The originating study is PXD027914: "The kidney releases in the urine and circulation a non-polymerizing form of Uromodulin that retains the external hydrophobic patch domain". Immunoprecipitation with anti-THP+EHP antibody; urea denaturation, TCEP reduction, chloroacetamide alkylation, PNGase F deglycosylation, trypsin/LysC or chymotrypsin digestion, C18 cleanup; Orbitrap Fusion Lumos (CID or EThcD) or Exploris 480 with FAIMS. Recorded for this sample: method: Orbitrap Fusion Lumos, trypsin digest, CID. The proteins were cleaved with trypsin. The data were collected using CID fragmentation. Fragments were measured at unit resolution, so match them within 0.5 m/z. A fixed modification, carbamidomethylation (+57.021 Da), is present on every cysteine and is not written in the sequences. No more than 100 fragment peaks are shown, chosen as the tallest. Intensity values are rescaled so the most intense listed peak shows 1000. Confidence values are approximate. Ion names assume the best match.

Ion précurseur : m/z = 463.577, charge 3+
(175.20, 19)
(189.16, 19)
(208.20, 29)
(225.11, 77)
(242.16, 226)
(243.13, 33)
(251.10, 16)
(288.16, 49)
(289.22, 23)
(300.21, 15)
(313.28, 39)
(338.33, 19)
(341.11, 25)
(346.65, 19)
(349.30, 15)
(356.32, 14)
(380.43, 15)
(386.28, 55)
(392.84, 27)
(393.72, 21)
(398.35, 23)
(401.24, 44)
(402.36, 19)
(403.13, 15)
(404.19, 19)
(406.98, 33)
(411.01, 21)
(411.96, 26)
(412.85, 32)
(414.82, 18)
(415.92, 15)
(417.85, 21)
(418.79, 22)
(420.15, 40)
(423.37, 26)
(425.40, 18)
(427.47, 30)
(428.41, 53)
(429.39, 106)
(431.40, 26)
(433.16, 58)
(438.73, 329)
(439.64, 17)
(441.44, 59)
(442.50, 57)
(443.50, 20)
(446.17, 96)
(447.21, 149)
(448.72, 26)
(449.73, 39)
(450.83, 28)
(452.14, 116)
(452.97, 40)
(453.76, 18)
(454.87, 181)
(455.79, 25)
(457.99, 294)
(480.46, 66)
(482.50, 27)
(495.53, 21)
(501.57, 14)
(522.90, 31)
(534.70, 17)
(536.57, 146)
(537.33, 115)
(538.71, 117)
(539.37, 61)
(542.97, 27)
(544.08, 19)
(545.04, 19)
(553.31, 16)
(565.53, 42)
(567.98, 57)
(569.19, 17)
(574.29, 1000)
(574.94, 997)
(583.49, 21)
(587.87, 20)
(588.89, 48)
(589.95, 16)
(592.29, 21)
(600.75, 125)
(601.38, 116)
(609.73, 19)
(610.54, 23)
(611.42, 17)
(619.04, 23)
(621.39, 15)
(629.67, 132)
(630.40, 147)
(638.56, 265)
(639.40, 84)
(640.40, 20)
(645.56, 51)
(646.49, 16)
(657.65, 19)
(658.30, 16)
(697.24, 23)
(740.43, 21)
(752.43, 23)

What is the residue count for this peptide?
Residues: 12.

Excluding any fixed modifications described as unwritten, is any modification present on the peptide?
No modifications to list.

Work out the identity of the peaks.
y4 at 454.87, y5 +L at 567.98, y6 +E at 697.24, y9²⁺ +IEH at 538.71, y10²⁺ +A at 574.29, y11²⁺ +Q at 638.56, b9²⁺ at 536.57, b10²⁺ +E at 600.75, b11³⁺ +L at 438.73, y4 M+1 at 455.79

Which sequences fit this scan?
LQAIEHELHELG
Confidence: 99%
Not ruled out: none in contention

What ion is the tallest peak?
At m/z 574.29 the ion is y10²⁺, which denotes the last 10 residues (AIEHELHELG), charge 2+.

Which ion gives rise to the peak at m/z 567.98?
The peak at m/z 567.98 belongs to y5, i.e. the last 5 residues (LHELG), charge 1+.

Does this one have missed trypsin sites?
None were missed.